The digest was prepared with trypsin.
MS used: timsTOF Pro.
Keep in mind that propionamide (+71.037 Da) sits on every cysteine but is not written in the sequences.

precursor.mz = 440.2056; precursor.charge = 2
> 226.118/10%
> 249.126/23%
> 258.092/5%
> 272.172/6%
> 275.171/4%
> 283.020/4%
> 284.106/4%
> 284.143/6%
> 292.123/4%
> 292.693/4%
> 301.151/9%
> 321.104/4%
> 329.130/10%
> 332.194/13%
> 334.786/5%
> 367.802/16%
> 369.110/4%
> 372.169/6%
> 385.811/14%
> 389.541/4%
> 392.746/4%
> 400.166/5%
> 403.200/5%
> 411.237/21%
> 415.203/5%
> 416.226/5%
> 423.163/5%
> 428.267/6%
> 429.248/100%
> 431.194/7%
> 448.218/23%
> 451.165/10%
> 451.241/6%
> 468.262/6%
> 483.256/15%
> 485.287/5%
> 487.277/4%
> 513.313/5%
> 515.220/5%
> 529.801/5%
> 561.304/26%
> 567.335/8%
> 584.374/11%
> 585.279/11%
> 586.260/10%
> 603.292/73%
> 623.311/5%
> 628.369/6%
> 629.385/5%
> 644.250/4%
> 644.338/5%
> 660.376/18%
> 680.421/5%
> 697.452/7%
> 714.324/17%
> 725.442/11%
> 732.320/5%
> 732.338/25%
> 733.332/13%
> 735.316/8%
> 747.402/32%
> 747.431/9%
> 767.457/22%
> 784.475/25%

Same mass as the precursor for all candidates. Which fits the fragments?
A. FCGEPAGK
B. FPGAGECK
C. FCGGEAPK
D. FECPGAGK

Option D: FECPGAGK. How many b and y ions match? 2 for A, 1 for B, 1 for C and 6 for D.

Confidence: 0.99
Interpreted peaks:
275.171,y3
332.194,y4
429.248,y5
603.292,y6
732.338,y7
451.165,b3
586.260,y6-NH3
714.324,y7-H2O
249.126,a2
226.118,internal-PGA
329.130,internal-CPG
400.166,internal-CPGA